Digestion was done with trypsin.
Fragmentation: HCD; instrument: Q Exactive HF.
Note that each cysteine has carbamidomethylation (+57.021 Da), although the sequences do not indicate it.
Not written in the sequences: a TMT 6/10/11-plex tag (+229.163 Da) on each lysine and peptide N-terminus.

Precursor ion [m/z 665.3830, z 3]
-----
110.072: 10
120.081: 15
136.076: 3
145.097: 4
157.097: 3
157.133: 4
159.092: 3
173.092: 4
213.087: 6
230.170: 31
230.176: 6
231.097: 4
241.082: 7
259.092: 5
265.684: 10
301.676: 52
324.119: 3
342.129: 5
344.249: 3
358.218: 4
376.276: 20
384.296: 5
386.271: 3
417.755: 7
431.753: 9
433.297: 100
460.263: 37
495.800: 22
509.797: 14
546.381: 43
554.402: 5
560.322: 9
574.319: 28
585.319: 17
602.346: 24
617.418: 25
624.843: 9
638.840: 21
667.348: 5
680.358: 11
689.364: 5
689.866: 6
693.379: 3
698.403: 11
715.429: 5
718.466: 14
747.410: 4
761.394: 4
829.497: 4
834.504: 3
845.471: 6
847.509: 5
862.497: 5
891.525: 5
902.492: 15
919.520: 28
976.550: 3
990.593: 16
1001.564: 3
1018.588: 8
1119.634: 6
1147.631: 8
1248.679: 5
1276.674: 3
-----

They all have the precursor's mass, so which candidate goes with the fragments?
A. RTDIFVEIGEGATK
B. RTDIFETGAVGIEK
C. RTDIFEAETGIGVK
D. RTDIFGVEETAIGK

D (RTDIFGVEETAIGK). Matched b and y ions per candidate: 8 for A, 8 for B, 8 for C and 23 for D.

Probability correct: 99%
What each peak is:
mz,ion
433.297,y(2)
301.676,b(3)^2
546.381,y(3)
460.263,b(6)^2
230.170,cleaved tag
574.319,b(8)^2
919.520,b(6)
617.418,y(4)
602.346,b(3)
638.840,b(9)^2
376.276,y(1)
585.319,b(3)-17
990.593,a(7)
120.081,imm. F
902.492,b(6)-17
509.797,b(7)^2
718.466,y(5)
698.403,b(4)-17
680.358,b(10)-18^2
431.753,b(5)^2
1018.588,b(7)
1147.631,b(8)
241.082,internal-EE-18
1119.634,a(8)
845.471,b(5)-17
689.866,b(10)^2 isotope
213.087,internal-ET-18
715.429,b(4)
891.525,a(6)
847.509,y(6)
862.497,b(5)
689.364,b(10)^2
259.092,internal-EE
1248.679,a(9)
358.218,b(4)^2
145.097,internal-TA-28
231.097,internal-ET
173.092,internal-TA
829.497,y(6)-18
1276.674,b(9)
976.550,y(7)
1001.564,b(7)-17
386.271,b(1)
834.504,a(5)
157.097,internal-GV